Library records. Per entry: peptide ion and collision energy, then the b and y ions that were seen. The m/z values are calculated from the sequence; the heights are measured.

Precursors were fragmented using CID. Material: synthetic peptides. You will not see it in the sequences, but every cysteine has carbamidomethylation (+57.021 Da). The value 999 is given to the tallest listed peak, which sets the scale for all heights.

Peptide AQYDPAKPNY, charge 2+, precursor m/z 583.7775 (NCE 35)
182.08;20 <y1>
200.10;350 <b2>
296.12;30 <y2>
296.66;90 <y5++>
345.18;20 <y6++>
363.17;170 <b3>
393.18;999 <y3>
478.19;440 <b4>
484.23;90 <y8++>
493.24;170 <b9++>
521.27;90 <y4>
548.26;60 <y9++>
575.25;440 <b5>
592.31;30 <y5>
646.28;160 <b6>
689.36;879 <y6>
774.38;959 <b7>
804.39;430 <y7>
871.43;20 <b8>
967.45;879 <y8>
985.47;80 <b9>

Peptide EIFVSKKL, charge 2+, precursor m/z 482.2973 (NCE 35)
243.13;230 <b2>
260.20;230 <y2>
361.23;461 <y6++>
388.29;77 <y3>
390.20;154 <b3>
416.75;384 <b7++>
417.78;307 <y7++>
475.32;538 <y4>
574.39;384 <y5>
721.46;999 <y6>
832.49;154 <b7>

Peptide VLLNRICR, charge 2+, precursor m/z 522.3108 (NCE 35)
175.12;702 <y1>
213.16;648 <b2>
302.67;54 <y4++>
326.24;108 <b3>
335.15;432 <y2>
359.69;162 <y5++>
416.23;594 <y6++>
435.25;54 <b7++>
440.29;108 <b4>
448.23;837 <y3>
472.78;351 <y7++>
596.39;486 <b5>
604.33;81 <y4>
709.47;378 <b6>
718.38;189 <y5>
831.46;162 <y6>
869.50;999 <b7>

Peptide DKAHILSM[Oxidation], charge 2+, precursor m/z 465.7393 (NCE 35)
166.05;609 <y1>
226.62;200 <b4++>
244.13;90 <b2>
253.09;929 <y2>
315.17;70 <b3>
344.18;10 <y6++>
366.17;649 <y3>
383.22;140 <b7++>
408.23;330 <y7++>
452.23;569 <b4>
479.25;300 <y4>
565.31;749 <b5>
616.31;240 <y5>
678.39;999 <b6>
687.35;360 <y6>
765.43;549 <b7>

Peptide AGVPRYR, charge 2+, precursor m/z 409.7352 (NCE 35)
129.07;57 <b2>
175.12;396 <y1>
228.13;151 <b3>
296.17;999 <y4++>
322.68;38 <b6++>
325.19;94 <b4>
338.18;264 <y2>
345.71;264 <y5++>
374.22;302 <y6++>
481.29;189 <b5>
494.28;57 <y3>
591.34;641 <y4>
644.35;207 <b6>

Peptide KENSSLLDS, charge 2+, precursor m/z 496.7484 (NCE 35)
221.08;450 <y2>
230.11;30 <b4++>
258.14;40 <b2>
330.17;20 <b6++>
334.16;170 <y3>
372.19;100 <b3>
386.71;180 <b7++>
444.23;599 <b8++>
447.24;110 <y4>
459.22;120 <b4>
534.28;60 <y5>
546.25;100 <b5>
621.31;60 <y6>
659.34;509 <b6>
735.35;80 <y7>
772.42;999 <b7>
864.39;10 <y8>
887.45;450 <b8>

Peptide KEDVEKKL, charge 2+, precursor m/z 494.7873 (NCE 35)
258.14;70 <b2>
259.17;10 <y4++>
260.20;250 <y2>
366.22;20 <y6++>
373.17;110 <b3>
388.29;240 <y3>
429.24;999 <b7++>
430.74;90 <y7++>
472.24;130 <b4>
517.33;30 <y4>
601.28;260 <b5>
616.40;100 <y5>
729.38;470 <b6>
731.43;130 <y6>
857.47;40 <b7>
860.47;230 <y7>

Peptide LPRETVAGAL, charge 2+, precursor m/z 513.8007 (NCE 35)
203.14;70 <y2>
260.16;70 <y3>
299.17;10 <b5++>
331.20;90 <y4>
367.25;60 <b3>
384.22;30 <b7++>
412.73;120 <b8++>
430.27;40 <y5>
448.25;999 <b9++>
457.26;130 <y9++>
496.29;170 <b4>
597.34;30 <b5>
696.40;230 <b6>
767.44;290 <b7>
816.46;10 <y8>
824.46;150 <b8>
895.50;230 <b9>
913.51;20 <y9>

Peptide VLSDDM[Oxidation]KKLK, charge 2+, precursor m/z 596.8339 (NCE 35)
213.16;223 <b2>
260.20;145 <y2>
300.19;79 <b3>
388.29;171 <y3>
389.73;79 <y6++>
415.22;131 <b4>
447.24;53 <y7++>
467.24;53 <b8++>
490.76;999 <y8++>
516.39;66 <y4>
523.78;394 <b9++>
530.25;197 <b5>
547.30;631 <y9++>
663.42;302 <y5>
677.28;26 <b6>
778.45;237 <y6>
805.38;158 <b7>
893.48;158 <y7>
933.47;197 <b8>
980.51;920 <y8>
1046.56;421 <b9>
1093.59;26 <y9>

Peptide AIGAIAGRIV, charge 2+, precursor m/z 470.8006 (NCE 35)
185.13;143 <b2>
231.17;107 <y2>
242.15;107 <b3>
313.19;392 <b4>
355.72;285 <b8++>
378.74;71 <y8++>
387.27;71 <y3>
412.26;892 <b9++>
426.27;714 <b5>
435.28;143 <y9++>
444.29;856 <y4>
497.31;535 <b6>
515.33;999 <y5>
554.33;71 <b7>
628.41;535 <y6>
699.45;71 <y7>
710.43;250 <b8>
756.47;464 <y8>
823.51;357 <b9>